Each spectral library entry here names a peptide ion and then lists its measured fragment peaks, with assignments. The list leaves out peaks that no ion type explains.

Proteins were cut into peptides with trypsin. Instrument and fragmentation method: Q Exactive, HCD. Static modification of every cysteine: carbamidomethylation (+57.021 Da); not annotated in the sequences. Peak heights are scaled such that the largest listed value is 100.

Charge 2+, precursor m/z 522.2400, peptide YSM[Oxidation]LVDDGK
129.102[35] <y1-H2O+>
130.086[16] <y1-NH3+>
136.075[100] <imm. Y>
147.112[24] <y1+>
186.123[7] <y2-H2O+>
187.108[4] <y2-NH3+>
204.133[36] <y2+>
223.107[19] <a2+>
233.131[6] <internal M[Oxidation]L-CO>
235.075[11] <internal SM[Oxidation]>
251.102[7] <b2+>
261.126[4] <internal M[Oxidation]L>
319.160[16] <y3+>
348.157[5] <internal SM[Oxidation]L>
380.127[4] <b3-H2O+>
398.138[4] <b3+>
416.176[3] <y4-H2O+>
434.187[17] <y4+>
443.215[3] <internal LVDD>
533.255[16] <y5+>
646.338[19] <y6+>
729.380[7] <y7-CH4SO+>
793.366[4] <y7+>
880.399[7] <y8+>
Estimated confidence: very high, 99%

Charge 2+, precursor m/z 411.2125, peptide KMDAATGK
101.107[5] <a1+>
104.053[4] <imm. M>
129.102[100] <y1-H2O+>
130.086[16] <y1-NH3+>
147.112[19] <y1+>
186.123[9] <y2-H2O+>
187.107[3] <y2-NH3+>
204.134[20] <y2+>
258.108[5] <internal DAA>
287.170[3] <y3-H2O+>
305.181[21] <y3+>
318.112[8] <internal MDA>
376.219[5] <y4+>
402.699[9] <prec-NH3++>
447.254[8] <y5+>
544.268[3] <y6-H2O+>
562.277[10] <y6+>
675.309[2] <b7+>
693.327[18] <y7+>
Estimated confidence: very high, 99%

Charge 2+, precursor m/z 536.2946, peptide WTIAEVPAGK
129.101[26] <y1-H2O+>
130.086[10] <y1-NH3+>
147.112[16] <y1+>
159.091[65] <imm. W>
186.122[51] <y2-H2O+>
204.133[20] <y2+>
260.138[15] <a2+>
268.164[14] <internal VPA>
270.122[16] <b2-H2O+>
275.170[9] <y3+>
288.133[9] <b2+>
314.170[8] <internal IAE>
354.210[10] <y4-H2O+>
372.221[100] <y4+>
383.199[12] <b3-H2O+>
471.288[11] <y5+>
600.335[11] <y6+>
671.365[20] <y7+>
784.445[17] <y8+>
Estimated confidence: very high, 99%